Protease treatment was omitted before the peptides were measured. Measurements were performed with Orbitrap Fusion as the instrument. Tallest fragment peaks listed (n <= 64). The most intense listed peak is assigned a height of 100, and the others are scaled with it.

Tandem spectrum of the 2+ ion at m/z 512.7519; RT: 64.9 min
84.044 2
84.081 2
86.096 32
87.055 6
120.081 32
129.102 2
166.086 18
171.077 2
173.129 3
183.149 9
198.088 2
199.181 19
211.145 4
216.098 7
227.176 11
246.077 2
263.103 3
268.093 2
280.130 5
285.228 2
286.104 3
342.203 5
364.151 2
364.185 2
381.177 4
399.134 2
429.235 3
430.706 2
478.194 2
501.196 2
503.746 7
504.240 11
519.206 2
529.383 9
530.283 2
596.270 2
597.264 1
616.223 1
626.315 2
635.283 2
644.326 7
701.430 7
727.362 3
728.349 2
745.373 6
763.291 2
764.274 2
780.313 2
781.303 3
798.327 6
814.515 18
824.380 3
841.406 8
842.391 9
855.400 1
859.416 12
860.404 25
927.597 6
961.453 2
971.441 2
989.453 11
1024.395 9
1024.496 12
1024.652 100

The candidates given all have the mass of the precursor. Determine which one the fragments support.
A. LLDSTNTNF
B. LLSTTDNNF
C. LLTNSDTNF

Candidate A.

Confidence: high
Explained peaks: L/I immonium at 86.096, N immonium at 87.055, F immonium at 120.081, y1 at 166.086, int TN-H2O at 198.088, a2 at 199.181, int TN at 216.098, b2 at 227.176, y2-NH3 at 263.103, y2 at 280.130, b3 at 342.203, y3-NH3 at 364.151, y3 at 381.177, b4 at 429.235, y4-NH3 at 478.194, parent-H2O^2 at 503.746, parent-NH3^2 at 504.240, b5 at 530.283, y5 at 596.270, b6-H2O at 626.315, b6 at 644.326, b7-H2O at 727.362, b7-NH3 at 728.349, b7 at 745.373, y7-H2O at 780.313, y7-NH3 at 781.303, y7 at 798.327, b8-H2O at 841.406, b8-NH3 at 842.391, b8 at 859.416, parent at 1024.496